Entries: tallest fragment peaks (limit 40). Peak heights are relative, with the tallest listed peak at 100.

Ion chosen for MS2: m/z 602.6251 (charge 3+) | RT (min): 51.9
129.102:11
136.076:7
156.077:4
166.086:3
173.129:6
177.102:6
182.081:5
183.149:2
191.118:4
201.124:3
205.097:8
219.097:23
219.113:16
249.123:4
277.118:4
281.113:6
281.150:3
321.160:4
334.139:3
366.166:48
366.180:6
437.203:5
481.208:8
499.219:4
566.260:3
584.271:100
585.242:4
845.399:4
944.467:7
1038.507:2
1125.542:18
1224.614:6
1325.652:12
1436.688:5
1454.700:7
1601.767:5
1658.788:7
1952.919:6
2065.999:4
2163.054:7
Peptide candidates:
1. FGFETVSEEEKGGKVY	near certain
Modified residues: none
Monoisotopic mass: 1804.8519 Da
Mass error: +0.8 ppm
Share of listed intensity explained: 26%
Cleavages seen: 9 of 15
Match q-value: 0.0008
Protein match: 2-methoxy-6-polyprenyl-1,4-benzoquinol methylase, mitochondrial (COQ5, Q5HYK3)
Location: 54-69
Protein's organism: Homo sapiens
Neutral mass: 1804.853 Da
Order not fixed by the main ion series: E8-K14
Peak annotations: y1 at 182.081, y2 at 281.150, y9 at 1038.507, y10 at 1125.542, y11 at 1224.614, y12 at 1325.652, y13 at 1454.700, y14 at 1601.767, y15 at 1658.788, b2 at 205.097, b4 at 481.208, y13-H2O at 1436.688, a2 at 177.102, internal-GFE at 334.139, Y immonium at 136.076

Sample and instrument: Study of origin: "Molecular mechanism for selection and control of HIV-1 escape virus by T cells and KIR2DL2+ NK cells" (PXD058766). Species listed for the study: Homo sapiens and Human immunodeficiency virus 1. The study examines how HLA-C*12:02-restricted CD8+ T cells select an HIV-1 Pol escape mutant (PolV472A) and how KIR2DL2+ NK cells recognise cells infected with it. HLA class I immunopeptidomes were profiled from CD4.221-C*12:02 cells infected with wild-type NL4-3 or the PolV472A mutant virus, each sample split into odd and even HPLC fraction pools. Recorded for this sample: strain: CD4.221-C*12:02; material: B lymphoblastoid cells; treatment: HIV-1 NL4-3 PolV472A infection; genotype: virus Pol V472A mutant; time: 3 days post infection; extract: HLA class I peptides (W6/32 immunoprecipitation); fraction: odd fraction pool. The peptides under study were measured in the absence of a protease digestion step. Instrument of acquisition: Q Exactive HF.